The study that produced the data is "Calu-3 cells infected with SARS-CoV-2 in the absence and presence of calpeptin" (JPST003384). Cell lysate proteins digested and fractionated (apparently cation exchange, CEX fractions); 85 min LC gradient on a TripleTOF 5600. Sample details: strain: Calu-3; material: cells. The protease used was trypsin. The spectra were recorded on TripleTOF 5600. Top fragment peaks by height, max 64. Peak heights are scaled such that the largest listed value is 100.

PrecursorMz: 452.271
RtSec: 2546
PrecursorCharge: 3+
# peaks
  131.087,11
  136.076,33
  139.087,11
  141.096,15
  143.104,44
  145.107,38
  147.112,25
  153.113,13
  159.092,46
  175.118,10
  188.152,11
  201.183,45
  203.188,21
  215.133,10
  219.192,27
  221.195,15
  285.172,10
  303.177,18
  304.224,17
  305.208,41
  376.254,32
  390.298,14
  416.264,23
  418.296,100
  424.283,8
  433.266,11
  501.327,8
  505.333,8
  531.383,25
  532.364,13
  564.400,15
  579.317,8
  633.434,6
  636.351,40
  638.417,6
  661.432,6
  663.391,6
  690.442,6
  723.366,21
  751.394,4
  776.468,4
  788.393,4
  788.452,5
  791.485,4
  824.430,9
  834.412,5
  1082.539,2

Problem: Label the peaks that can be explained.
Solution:
mz,ion
175.12,y(1)
303.18,y(2)
416.26,y(3)
579.32,y(4)
636.35,y(5)
723.37,y(6)
824.43,y(7)
418.30,b(1)
531.38,b(2)
776.47,b(5)
390.30,a(1)
136.08,Y immonium

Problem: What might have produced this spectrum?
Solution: [+304.2054]-LLTSGYLQR [99%]

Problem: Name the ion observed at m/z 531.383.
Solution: m/z 531.383, ion b(2), the first 2 residues (LL), charge 1+.

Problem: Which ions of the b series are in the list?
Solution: b1, b2 and b5.

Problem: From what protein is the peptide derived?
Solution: Ubiquitin thioesterase OTUB1 (OTUB1, Q96FW1), residues 177 to 185.